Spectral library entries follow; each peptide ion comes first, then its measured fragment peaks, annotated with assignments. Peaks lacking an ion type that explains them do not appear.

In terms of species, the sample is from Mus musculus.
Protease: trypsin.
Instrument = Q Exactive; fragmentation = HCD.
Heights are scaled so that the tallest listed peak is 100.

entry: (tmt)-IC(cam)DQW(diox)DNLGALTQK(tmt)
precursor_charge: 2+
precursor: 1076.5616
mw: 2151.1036
masses: [101.072,230.170,315.259,343.254,376.276,475.290,486.324,487.308,503.286,504.334,587.372,605.382,618.312,718.466,746.370,789.503,846.524,959.610,964.440,1068.051,1073.651,1079.465,1193.507,1278.600,1306.592,1363.616,1434.649,1547.735]
heights: [1,100,16,17,28,3,1,6,8,13,2,18,33,8,5,5,12,3,3,2,6,9,6,2,3,4,2,1]
ann: ["imm(Q)","tag ion","a(1)","b(1)","y(1)","a(2)","y(2)-H2O","y(2)-NH3","b(2)","y(2)","y(3)-H2O","y(3)","b(3)","y(4)","b(4)","y(5)","y(6)","y(7)","b(5)","p-NH3(2+)","y(8)","b(6)","b(7)","a(8)","b(8)","b(9)","b(10)","b(11)"]
Estimated confidence: very likely

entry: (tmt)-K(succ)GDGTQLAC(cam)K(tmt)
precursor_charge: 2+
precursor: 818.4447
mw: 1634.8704
masses: [101.071,230.170,376.276,430.287,458.282,515.302,536.307,607.344,630.330,687.350,720.427,760.405,770.391,788.401,809.437,809.935,831.459,848.488,888.468,898.449,916.458,1001.548,1006.556,1029.543,1100.574,1178.611]
heights: [2,100,29,6,27,7,35,34,63,8,13,4,2,6,5,7,5,5,3,2,20,5,39,11,8,8]
ann: ["imm(Q)","tag ion","y(1)","a(1)","b(1)","b(2)","y(2)","y(3)","b(3)","b(4)","y(4)","a(5)","b(5)-H2O","b(5)","p-H2O(2+)","p-NH3(2+)","y(5)-NH3","y(5)","a(6)","b(6)-H2O","b(6)","a(7)","y(7)","b(7)","b(8)","y(9)"]
Estimated confidence: very likely